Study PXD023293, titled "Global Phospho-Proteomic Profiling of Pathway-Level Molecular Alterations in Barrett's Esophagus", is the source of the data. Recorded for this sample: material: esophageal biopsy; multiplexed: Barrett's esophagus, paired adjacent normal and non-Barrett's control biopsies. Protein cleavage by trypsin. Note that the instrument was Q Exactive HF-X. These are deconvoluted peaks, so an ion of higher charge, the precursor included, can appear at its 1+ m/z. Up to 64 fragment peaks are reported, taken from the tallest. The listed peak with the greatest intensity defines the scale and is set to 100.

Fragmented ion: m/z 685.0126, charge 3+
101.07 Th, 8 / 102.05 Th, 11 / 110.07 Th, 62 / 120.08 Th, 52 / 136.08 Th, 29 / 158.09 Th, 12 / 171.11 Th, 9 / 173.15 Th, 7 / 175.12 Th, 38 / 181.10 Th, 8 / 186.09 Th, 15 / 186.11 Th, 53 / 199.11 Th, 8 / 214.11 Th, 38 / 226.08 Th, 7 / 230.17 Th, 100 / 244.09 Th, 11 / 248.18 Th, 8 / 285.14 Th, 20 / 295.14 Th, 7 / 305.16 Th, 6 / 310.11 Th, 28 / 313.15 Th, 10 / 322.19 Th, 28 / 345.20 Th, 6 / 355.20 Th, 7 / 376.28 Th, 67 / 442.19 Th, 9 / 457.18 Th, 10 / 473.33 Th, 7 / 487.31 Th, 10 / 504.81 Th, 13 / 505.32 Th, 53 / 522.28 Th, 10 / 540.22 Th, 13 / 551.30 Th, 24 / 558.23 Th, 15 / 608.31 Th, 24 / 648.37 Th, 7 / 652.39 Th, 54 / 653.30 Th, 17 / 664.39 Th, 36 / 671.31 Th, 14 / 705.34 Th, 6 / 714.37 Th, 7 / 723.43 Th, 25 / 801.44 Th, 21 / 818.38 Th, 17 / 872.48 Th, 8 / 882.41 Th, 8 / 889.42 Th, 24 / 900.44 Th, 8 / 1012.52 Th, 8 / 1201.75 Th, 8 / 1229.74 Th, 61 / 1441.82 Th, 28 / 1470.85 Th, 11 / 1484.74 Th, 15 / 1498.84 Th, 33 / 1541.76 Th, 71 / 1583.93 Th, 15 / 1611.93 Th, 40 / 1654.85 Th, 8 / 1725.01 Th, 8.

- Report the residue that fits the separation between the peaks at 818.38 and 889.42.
  A difference of 71.04 is observed; it matches alanine (A), residue mass 71.04.

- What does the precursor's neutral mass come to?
  2052.016 Da, where the mass equals 3 times (m/z − 1.00728).

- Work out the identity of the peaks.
  376.28 y1
505.32 y2
652.39 y3
723.43 y4
310.11 b3
457.18 b4
558.23 b5
671.31 b6
818.38 b7
889.42 b8
487.31 y2-H2O
540.22 b5-H2O
653.30 b6-H2O
295.14 internal-PTN-H2O
313.15 internal-PTN
442.19 internal-PTNE
102.05 imm E
110.07 imm H
120.08 imm F
230.17 cleaved tag

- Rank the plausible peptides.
  1. DGHFTLFAPTNEAFEK(+229.16): 99%

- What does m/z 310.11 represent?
  m/z 310.11 is b3: the first 3 residues (DGH), charge 1+.

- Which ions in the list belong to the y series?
  y1, y2, y3 and y4.